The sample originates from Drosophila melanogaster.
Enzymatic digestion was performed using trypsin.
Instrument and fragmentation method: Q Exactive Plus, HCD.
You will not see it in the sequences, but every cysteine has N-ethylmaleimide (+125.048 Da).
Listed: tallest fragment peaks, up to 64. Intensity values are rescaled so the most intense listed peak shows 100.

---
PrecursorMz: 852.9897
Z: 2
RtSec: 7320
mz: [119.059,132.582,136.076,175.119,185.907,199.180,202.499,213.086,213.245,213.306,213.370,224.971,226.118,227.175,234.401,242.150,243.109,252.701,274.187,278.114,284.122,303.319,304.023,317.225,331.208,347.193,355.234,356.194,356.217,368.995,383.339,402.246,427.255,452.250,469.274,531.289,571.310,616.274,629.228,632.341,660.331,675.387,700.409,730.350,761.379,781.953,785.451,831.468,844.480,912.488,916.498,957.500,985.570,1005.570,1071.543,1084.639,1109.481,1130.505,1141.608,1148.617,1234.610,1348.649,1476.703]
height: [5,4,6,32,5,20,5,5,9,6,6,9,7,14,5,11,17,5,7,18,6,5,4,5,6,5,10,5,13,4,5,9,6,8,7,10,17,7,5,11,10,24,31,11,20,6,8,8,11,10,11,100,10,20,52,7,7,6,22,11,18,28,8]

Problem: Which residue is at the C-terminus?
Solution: Arginine, written R.

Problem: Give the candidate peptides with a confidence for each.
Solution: LLELAPRPDVAQQVR [0.99]

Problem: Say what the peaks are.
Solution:
175.119: y1
700.409: y6
675.387: y12++
199.180: a2
1005.570: b9
227.175: b2
356.217: b3
1148.617: y10-NH3
844.480: prec-NH3++
912.488: y8
402.246: y3
274.187: y2
427.255: internal LELA
356.194: internal QQV
Likely co-fragmented peptide: LLQNYNPVTEEAGVR/2 at m/z 851.94, with y3 331.208, b3 355.234, b4 469.274, y5 531.289, b5 632.341, y6 660.331, y7 761.379, y9 957.500, y10 1071.543, y11 1234.610, y12 1348.649, y13 1476.703